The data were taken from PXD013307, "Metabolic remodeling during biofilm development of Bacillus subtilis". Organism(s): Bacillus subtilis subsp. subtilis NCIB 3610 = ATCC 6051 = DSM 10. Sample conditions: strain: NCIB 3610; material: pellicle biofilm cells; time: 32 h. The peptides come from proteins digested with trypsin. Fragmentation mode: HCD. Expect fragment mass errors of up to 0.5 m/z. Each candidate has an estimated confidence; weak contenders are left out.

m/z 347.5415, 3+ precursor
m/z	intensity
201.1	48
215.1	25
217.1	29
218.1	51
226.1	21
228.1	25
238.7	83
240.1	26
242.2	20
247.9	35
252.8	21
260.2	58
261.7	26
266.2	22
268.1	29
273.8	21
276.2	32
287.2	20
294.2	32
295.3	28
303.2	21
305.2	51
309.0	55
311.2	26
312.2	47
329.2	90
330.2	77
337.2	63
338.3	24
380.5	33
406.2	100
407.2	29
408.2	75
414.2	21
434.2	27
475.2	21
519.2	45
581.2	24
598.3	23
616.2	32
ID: QKPAPLTSAK (confidence 0.99)
Monoisotopic mass: 1039.6026 Da; Error: +0.1 ppm; Source protein: Probable 3-hydroxyacyl-CoA dehydrogenase (fadN, O32178); Protein's organism: Bacillus subtilis; Neutral mass: 1039.603 Da
Fragment annotation:
mz,ion
406.2,y4
260.2,y5(2+)
309.0,y6(2+)
218.1,y2
305.2,y3
519.2,y5
261.7,b5(2+)
240.1,b2-17
252.8,b5-18(2+)